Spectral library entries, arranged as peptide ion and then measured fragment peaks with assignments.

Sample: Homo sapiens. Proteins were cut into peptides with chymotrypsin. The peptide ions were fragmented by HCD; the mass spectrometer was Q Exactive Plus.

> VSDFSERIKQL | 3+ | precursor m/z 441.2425
101.07 13 "imm Q"
110.07 17
120.08 63 "imm F"
129.10 18
132.10 17 "y(1)+"
136.08 17
157.06 8
159.09 15
159.11 20 "a(2)+"
166.09 14
173.13 10
174.06 10
185.16 8
187.11 13 "b(2)+"
188.07 39
191.12 21
201.12 8
203.07 12
205.10 12
219.11 16
223.11 15
229.15 100
235.11 19
242.15 25 "y(2)-H2O+"
243.13 22 "y(2)-NH3+"
260.16 12 "y(2)+"
445.25 9
510.80 19 "y(8)++"
537.27 11
546.28 25
568.31 16 "y(9)++"
603.32 10 "y(10)-NH3++"
611.83 36 "y(10)++"
612.39 8
722.31 8
761.43 11
873.52 29 "y(7)+"
876.46 12
963.49 30
1020.59 9 "y(8)+"
Confidence: 99%

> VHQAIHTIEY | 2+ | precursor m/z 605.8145
110.07 51 "imm H"
120.08 19
129.10 83
136.08 24 "imm Y"
166.06 42
178.05 15
182.08 23 "y(1)+"
187.14 19 "internal TI-CO"
209.14 20 "a(2)+"
210.02 27
215.14 14 "internal TI"
220.11 35
229.15 48
237.13 100 "b(2)+"
243.13 12 "internal IE"
293.11 42 "y(2)-H2O+"
335.67 15
343.69 25 "b(6)++"
344.68 14
365.19 17 "b(3)+"
372.20 19
383.18 12
385.21 41 "b(7)-H2O++"
394.21 49 "b(7)++"
465.74 19
515.28 21 "b(9)++"
549.31 17 "b(5)+"
556.28 13 "y(9)++"
572.62 21
572.95 25
573.29 14
662.31 14 "y(5)+"
680.83 18
779.39 17
779.89 18
793.40 28
793.89 22
803.39 13
898.43 13
957.47 16 "y(8)-NH3+"
Confidence: 99%

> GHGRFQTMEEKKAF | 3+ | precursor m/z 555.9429
110.07 14 "imm H"
120.08 17 "imm F"
122.07 8
129.10 100
150.07 8
166.09 24 "y(1)+"
167.09 25 "a(2)+"
178.06 24
195.09 50 "b(2)+"
237.12 14 "y(2)+"
240.13 17
342.17 15 "b(6)++"
365.22 13 "y(3)+"
392.70 16 "b(7)++"
458.22 9
465.56 8
471.23 8
477.24 15
481.91 8
489.24 15
495.24 10
500.92 27
522.74 8 "b(9)++"
528.28 10
536.94 12 "y(13)+++"
544.26 18
550.27 11 "precursor-NH3+++"
587.26 8 "b(10)++"
609.31 9
618.31 12
633.79 7
644.83 9
653.83 25
715.35 7 "b(12)++"
736.37 20 "y(12)++"
736.87 23 "y(12)++ isotope"
751.39 8 "y(6)+"
1044.46 8 "b(9)+"
1107.52 9
1173.51 9 "b(10)+"
Confidence: 99%